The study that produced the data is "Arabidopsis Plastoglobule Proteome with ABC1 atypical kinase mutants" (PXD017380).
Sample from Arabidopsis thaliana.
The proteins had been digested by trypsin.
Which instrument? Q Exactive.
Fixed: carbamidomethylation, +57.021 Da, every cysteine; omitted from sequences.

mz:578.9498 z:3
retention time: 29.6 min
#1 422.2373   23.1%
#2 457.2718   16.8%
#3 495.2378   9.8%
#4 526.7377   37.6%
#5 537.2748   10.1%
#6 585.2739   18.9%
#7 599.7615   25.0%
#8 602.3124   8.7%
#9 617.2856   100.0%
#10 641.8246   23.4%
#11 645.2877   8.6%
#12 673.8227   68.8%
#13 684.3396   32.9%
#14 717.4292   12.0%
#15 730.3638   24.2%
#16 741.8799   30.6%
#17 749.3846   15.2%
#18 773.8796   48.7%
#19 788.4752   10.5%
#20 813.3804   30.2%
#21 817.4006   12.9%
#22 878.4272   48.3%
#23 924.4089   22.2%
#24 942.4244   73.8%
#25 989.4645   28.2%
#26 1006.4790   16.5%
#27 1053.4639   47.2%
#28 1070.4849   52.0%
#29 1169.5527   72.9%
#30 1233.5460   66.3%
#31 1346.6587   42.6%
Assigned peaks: {"y3+ +KM(+15.99)K": 422.2373, "y4+ +D": 537.2748, "y5+ +F": 684.3396, "y6+ +E": 813.3804, "y7+ +E": 942.4244, "y8+ +Q": 1070.4849, "y9+ +Y": 1233.5460, "y9++": 617.2856, "y10++ +L": 673.8227, "y11++ +L": 730.3638, "y12++ +S": 773.8796, "y13++ +S": 817.4006, "y6-CH4SO+": 749.3846, "y7-CH4SO+": 878.4272, "y7-H2O+": 924.4089, "y8-NH3+": 1053.4639, "y8-H2O++": 526.7377, "y9-CH4SO+": 1169.5527, "y10-CH4SO++": 641.8246, "y12-CH4SO++": 741.8799}
Peptide call: TSSLLYQEEFDKM(+15.99)K
Confidence: almost certain, 99%
Modifications: oxidation on M13
Precursor error: +5.4 ppm
Share of listed intensity explained: 81%
Bonds covered: 11 of 13
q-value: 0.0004
Measured neutral mass: 1733.828 Da
Peptide ends: one end was not made by the enzyme
Stretches of unproven order: K12-K14